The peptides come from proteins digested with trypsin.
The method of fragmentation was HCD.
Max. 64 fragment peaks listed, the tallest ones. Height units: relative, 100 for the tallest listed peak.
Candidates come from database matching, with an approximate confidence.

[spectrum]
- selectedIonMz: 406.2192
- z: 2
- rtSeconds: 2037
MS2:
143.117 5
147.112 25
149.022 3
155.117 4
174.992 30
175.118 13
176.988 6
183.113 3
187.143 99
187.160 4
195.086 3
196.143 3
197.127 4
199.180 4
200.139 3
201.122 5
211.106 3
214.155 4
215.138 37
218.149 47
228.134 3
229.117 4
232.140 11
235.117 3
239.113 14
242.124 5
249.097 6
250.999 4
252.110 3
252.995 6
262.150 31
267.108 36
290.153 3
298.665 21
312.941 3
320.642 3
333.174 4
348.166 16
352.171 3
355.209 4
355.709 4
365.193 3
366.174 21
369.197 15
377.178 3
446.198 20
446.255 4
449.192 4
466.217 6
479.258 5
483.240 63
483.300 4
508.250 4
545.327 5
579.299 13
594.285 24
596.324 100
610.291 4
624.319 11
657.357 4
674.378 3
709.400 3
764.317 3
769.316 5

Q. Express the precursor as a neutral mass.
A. Computed: 810.424 Da. Method: (m/z − 1.00728) × 2.

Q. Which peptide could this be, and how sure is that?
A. HEVLN[+0.9840]AK, very strong, 99%

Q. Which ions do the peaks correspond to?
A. 147.112 -> y1, 218.149 -> y2, 333.174 -> y3, 446.255 -> y4, 545.327 -> y5, 674.378 -> y6, 267.108 -> b2, 366.174 -> b3, 479.258 -> b4, 594.285 -> b5, 200.139 -> y2-H2O, 201.122 -> y2-NH3, 249.097 -> b2-H2O, 348.166 -> b3-H2O, 239.113 -> a2

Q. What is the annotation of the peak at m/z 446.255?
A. For m/z 446.255, the assignment is y4: the last 4 residues (LNAK), charge 1+.

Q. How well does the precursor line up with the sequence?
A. m/z calculated: 406.2191. Resulting error: +0.3 ppm.